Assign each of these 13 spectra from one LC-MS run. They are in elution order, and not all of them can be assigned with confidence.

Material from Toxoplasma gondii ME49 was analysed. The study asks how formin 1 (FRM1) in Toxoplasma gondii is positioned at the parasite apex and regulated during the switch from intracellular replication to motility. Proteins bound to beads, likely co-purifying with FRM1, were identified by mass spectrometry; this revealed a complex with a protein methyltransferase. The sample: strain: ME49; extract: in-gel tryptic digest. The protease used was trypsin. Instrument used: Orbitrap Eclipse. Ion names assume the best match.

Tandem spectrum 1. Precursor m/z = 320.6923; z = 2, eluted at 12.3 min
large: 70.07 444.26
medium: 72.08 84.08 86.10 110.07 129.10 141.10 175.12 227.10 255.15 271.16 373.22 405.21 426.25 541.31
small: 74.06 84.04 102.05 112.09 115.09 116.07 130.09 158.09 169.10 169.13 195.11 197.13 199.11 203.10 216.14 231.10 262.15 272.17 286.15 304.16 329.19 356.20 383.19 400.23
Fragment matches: Imm-P (70.07), y1-H2O+ (129.10), Imm-K-NH3 (84.08), b2-NH3+ (169.10), y1-NH3+ (130.09)
Call: KGPPGGK
Confidence: 0.35
Alternative assignments: another sequence or form (confidence 0.65)

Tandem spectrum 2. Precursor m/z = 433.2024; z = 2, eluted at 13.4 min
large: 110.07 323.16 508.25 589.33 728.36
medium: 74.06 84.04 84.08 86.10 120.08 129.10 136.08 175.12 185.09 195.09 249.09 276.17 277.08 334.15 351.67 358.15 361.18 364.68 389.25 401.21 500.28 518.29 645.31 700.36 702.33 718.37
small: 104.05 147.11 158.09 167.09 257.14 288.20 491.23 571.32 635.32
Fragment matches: nothing assigned
Call: none found

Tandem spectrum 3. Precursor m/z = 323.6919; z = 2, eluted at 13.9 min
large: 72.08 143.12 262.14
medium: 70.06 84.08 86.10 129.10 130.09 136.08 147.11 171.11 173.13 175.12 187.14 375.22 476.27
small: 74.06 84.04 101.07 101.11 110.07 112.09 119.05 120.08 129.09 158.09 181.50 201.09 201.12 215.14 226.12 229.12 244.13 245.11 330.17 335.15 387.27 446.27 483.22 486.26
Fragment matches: nothing assigned
Call: not identified

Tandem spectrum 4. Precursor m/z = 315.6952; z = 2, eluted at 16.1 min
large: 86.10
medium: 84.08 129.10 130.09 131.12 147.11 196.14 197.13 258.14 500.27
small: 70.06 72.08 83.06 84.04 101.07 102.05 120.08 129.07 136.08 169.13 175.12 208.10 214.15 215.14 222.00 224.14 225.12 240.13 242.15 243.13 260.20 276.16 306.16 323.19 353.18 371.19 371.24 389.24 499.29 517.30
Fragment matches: nothing assigned
Call: unknown

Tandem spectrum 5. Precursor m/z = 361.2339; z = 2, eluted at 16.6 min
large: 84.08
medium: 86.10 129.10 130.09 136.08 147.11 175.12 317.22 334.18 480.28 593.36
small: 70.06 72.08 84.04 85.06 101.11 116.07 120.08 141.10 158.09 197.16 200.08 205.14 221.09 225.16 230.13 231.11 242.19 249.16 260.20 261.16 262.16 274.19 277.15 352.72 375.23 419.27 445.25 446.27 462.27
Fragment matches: nothing assigned
Call: no confident match

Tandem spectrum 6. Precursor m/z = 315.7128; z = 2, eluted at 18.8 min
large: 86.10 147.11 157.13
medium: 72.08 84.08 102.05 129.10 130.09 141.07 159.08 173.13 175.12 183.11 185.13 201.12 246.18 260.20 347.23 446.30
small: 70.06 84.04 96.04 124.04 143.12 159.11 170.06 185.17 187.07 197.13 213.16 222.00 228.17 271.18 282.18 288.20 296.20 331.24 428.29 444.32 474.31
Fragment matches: nothing assigned
Call: no peptide assigned

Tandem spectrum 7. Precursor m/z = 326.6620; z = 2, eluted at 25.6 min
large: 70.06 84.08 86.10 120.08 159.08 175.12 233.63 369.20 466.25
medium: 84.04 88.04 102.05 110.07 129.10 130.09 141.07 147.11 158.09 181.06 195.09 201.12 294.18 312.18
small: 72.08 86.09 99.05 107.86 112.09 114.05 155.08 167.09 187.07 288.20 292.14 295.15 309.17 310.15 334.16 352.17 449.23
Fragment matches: nothing assigned
Call: not identified

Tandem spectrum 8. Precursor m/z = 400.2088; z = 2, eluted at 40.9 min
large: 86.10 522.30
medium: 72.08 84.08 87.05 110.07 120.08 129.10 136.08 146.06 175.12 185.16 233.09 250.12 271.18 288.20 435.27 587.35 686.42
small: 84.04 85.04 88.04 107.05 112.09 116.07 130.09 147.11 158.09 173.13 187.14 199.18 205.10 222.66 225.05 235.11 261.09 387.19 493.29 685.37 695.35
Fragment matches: nothing assigned
Call: no peptide assigned

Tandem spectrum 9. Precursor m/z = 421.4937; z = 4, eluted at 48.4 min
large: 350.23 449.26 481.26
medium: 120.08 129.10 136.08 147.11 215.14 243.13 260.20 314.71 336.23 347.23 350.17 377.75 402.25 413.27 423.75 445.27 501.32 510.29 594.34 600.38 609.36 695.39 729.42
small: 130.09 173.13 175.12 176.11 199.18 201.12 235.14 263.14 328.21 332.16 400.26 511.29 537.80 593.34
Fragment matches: nothing assigned
Call: not identified

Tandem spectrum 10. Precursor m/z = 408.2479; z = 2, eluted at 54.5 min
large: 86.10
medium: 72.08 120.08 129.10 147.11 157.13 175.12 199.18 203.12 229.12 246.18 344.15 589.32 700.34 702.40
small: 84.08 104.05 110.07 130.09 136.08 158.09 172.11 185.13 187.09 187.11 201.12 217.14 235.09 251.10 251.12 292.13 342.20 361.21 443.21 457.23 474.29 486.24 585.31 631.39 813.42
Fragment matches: Imm-L/I (86.10), y2+ (246.18), DLD internal (344.15), LD internal (229.12), y6+ (702.40), a2+ (199.18), y5+ (589.32), y1+ (147.11), Imm-V (72.08), y1-H2O+ (129.10), LDLD internal (457.23), y4+ (474.29), LD-CO internal (201.12), y3+ (361.21), Imm-K-NH3 (84.08), b3+ (342.20), y1-NH3+ (130.09), DLDV internal (443.21)
Call: ILDLDVK
Confidence: 0.95
Another precursor seems to contribute: FMMLDVSSHR, charge 3, m/z 408.20; its peaks: y1+ (175.12), y4+ (486.24), y5+ (585.31), y6+ (700.34), y7+ (813.42)

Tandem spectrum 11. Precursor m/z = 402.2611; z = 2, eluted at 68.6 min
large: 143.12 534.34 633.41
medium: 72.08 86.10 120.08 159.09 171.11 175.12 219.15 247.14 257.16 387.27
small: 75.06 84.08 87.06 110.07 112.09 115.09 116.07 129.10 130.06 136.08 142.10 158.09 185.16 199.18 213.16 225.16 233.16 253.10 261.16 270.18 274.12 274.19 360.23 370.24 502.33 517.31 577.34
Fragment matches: a2+ (143.12), y4+ (534.34), y5+ (633.41), Imm-L/I (86.10), Imm-V (72.08), y1+ (175.12), y3+ (387.27), b2+ (171.11), Imm-F (120.08), VF-CO internal (219.15), VF internal (247.14), y2-NH3+ (257.16), y2+ (274.19), IVF internal (360.23), FL internal (261.16), y3-NH3+ (370.24), IV-CO internal (185.16), FL-CO internal (233.16), y1-NH3+ (158.09), y4-NH3+ (517.31), IV internal (213.16), b3+ (270.18), Imm-R-NH3 (112.09)
Call: GIVFLVR
Confidence: 0.80
Alternative assignments: another sequence or form (confidence 0.20)

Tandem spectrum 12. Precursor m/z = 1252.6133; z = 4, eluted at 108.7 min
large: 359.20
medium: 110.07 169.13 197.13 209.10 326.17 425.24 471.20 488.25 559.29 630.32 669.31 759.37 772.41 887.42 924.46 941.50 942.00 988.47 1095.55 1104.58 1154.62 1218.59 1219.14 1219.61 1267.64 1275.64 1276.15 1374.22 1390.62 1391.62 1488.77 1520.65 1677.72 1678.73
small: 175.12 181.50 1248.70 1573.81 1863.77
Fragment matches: nothing assigned
Call: unassigned

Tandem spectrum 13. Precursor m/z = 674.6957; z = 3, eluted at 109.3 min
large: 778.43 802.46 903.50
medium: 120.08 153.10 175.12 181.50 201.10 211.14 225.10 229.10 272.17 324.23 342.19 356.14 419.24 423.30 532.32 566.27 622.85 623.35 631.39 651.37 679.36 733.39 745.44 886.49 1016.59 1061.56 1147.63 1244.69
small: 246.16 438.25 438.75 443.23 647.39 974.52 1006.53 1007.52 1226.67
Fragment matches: y7+ (903.50), y9+ (1147.63), Imm-F (120.08), y1+ (175.12), y7-NH3+ (886.49), b2+ (211.14)
Call: LPPLANPDGPFETRDVKR
Confidence: 0.30
Alternative assignments: another sequence or form (confidence 0.70)
Another precursor seems to contribute: SHMPLLVPMLTGNVLFPR, charge 3, m/z 674.70; its peaks: b2+ (225.10), y2+ (272.17), b3+ (356.14), y3+ (419.24), y4+ (532.32), b5+ (566.27), y5+ (631.39), b6+ (679.36), y6+ (745.44), b7+ (778.43), y7+ (802.46), b9+ (1006.53), y9+ (1016.59), y11+ (1244.69)